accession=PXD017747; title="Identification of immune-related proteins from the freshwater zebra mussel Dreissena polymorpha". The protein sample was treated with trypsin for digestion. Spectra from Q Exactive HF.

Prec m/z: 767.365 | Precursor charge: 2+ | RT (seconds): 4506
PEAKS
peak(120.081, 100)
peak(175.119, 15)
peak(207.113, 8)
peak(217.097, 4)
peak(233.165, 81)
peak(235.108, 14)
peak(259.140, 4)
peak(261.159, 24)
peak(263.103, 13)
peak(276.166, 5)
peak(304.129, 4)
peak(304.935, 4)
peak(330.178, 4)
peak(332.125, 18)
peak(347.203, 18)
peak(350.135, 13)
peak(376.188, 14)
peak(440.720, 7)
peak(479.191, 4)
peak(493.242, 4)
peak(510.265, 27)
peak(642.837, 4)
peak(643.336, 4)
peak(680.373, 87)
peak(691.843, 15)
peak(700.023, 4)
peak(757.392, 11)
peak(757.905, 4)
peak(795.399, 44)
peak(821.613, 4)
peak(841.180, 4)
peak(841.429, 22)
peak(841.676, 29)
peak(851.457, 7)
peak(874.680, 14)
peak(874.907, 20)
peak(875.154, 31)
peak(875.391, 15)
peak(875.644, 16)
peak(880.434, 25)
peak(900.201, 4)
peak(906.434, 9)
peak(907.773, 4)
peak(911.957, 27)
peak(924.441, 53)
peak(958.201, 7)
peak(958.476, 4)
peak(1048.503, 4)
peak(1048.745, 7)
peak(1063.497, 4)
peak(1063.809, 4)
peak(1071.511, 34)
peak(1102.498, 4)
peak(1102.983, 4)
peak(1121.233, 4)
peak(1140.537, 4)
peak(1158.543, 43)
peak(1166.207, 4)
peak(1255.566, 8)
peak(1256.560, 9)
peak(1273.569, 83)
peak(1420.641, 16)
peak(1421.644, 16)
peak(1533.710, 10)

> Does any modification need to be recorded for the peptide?
The answer is no.

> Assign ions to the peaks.
175.119 = y1+ +R, 276.166 = y2+ +T, 347.203 = y3+ +A, 510.265 = y4+ +Y, 680.373 = y6+ +GI, 795.399 = y7+ +D, 924.441 = y8+ +E, 1071.511 = y9+ +F, 1158.543 = y10+ +S, 1273.569 = y11+ +D, 1420.641 = y12+ +F, 261.159 = b2+ +IF, 376.188 = b3+ +D, 259.140 = y2-NH3+, 330.178 = y3-NH3+, 493.242 = y4-NH3+, 906.434 = y8-H2O+, 1140.537 = y10-H2O+, 1255.566 = y11-H2O+, 233.165 = a2+, 207.113 = int SF-CO, 217.097 = int SF-H2O, 235.108 = int SF, 263.103 = int FD, 332.125 = int FDS-H2O, 350.135 = int FDS, 120.081 = imm(F), 1256.560 = y11-H2O+ iso1, 1421.644 = y12+ iso1

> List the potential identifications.
IFDSFEDGIYATR
How sure: 99%